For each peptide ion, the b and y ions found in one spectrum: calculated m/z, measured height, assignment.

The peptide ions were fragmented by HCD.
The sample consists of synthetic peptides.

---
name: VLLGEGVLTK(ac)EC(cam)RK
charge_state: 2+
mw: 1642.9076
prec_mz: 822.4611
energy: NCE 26
mass: [147.113,213.160,303.214,326.244,383.265,463.245,512.308,566.811,569.329,592.287,631.332,659.843,668.398,716.385,762.393,772.927,781.482,863.440,976.524,1075.593,1132.614,1261.657,1318.678,1431.762]
abundance: [2.0,31.0,5.0,3.0,2.0,9.0,7.0,12.0,6.0,9.0,6.0,38.0,10.0,100.0,13.0,22.0,5.0,34.0,42.0,7.0,39.0,9.0,36.0,14.0]
ion: ["y1+","b2+","y2+","b3+","b4+","y3+","b5+","y9++","b6+","y4+","y10++","y11++","b7+","y12++","y5+","y13++","b8+","y6+","y7+","y8+","y9+","y10+","y11+","y12+"]

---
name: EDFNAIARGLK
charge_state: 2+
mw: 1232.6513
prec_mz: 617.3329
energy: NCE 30
mass: [147.113,245.077,260.197,317.218,364.742,392.145,421.764,473.319,495.298,506.188,544.280,544.357,552.812,577.225,657.441,690.309,728.478,842.521,989.589,1087.553,1104.616]
abundance: [100.0,38.0,10.0,8.0,8.0,6.0,16.0,10.0,76.0,6.0,4.0,62.0,28.0,16.0,54.0,6.0,48.0,42.0,18.0,28.0,8.0]
ion: ["y1+","b2+","y2+","y3+","y7++","b3+","y8++","y4+","y9++","b4+","b10++","y5+","y10++","b5+","y6+","b6+","y7+","y8+","y9+","b10+","y10+"]

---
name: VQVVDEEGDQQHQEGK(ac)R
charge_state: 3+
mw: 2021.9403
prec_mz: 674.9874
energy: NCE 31
mass: [175.119,228.134,327.203,345.224,398.707,402.246,426.271,526.765,531.289,584.279,612.789,659.347,677.311,741.832,796.406,799.346,839.869,848.880,898.414,924.465,1052.523,1167.550,1224.572,1353.614,1597.684,1621.709]
abundance: [8.0,96.0,28.0,1.0,2.0,14.0,1.0,6.0,18.0,4.0,27.0,16.0,20.0,30.0,23.0,76.0,8.0,89.0,100.0,11.0,7.0,2.0,12.0,2.0,1.0,1.0]
ion: ["y1+","b2+","b3+","y2+","y6++","y3+","b4+","y8++","y4+","y9++","y10++","y5+","y11++","y12++","y6+","y13++","b15++","y14++","y15++","y7+","y8+","y9+","y10+","y11+","y13+","b14+"]